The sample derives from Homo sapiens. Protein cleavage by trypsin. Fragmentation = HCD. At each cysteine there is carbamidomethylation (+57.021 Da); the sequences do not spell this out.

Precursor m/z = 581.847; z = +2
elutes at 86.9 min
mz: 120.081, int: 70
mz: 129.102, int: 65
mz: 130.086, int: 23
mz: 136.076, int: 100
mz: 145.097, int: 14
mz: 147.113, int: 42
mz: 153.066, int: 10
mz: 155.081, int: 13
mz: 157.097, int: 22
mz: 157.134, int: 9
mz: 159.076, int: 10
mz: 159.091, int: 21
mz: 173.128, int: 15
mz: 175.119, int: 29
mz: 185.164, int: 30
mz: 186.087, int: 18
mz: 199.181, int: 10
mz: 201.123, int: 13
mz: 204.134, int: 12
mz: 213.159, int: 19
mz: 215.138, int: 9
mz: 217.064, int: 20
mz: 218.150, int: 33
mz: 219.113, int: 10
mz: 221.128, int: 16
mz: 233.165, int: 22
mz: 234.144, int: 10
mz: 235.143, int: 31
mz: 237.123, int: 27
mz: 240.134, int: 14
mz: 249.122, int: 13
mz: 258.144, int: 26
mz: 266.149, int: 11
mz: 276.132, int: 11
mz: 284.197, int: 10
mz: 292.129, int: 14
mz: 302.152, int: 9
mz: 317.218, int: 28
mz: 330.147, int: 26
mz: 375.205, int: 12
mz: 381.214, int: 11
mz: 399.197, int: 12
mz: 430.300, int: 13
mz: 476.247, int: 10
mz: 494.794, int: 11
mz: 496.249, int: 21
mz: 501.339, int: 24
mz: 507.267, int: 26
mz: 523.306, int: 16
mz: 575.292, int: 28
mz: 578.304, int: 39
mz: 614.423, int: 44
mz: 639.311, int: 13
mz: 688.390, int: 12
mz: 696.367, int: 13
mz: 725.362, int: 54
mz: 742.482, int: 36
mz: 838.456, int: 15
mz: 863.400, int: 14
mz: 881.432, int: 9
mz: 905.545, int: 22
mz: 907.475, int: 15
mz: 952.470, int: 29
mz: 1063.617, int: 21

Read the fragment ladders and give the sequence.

Precursor: m/z 581.847; charge: 2+; neutral mass: 1161.679 Da.

Starting from water plus a proton (19.018), the y series reads from the C-terminus:
y1 147.113: +128.095 = K
y2 218.150: +71.037 = A
y3 317.218: +99.068 = V
y4 430.300: +113.082 = L/I
y5 501.339: +71.039 = A
y6 614.423: +113.084 = L/I
y7 742.482: +128.059 = Q
y8 905.545: +163.063 = Y
y10 1063.617: +158.072 = a gap that may be A + S, or G + T (this step gives no order)
Last y ion to whole peptide (MH+): 99.07 = V

b series, N-terminal residue first, counted from a proton (1.007):
b(n) 157.097: +156.090 = a gap that may be R, or G + V (this step gives no order)
b(n) 258.144: +101.047 = T

Given the precursor mass, the b ion at 157.097 and the y ion at 1063.617 break bonds that are 57.02 apart: G

The match is the peptide VGTYQLAIVAK. Its calculated mass is 1161.676 Da. Telling L from I takes more than these masses.

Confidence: almost certain
Annotated peaks: 136.076 (immonium Y) | 129.102 (a2) | 614.423 (y6) | 147.113 (y1) | 742.482 (y7) | 218.150 (y2) | 317.218 (y3) | 258.144 (b3) | 501.339 (y5) | 130.086 (y1-NH3) | 157.097 (b2) | 905.545 (y8) | 1063.617 (y10) | 523.306 (y10-H2O(2+)) | 240.134 (b3-H2O) | 430.300 (y4) | 201.123 (y2-NH3) | 494.794 (y9-H2O(2+)) | 476.247 (int. YQLA) | 284.197 (int. AIV)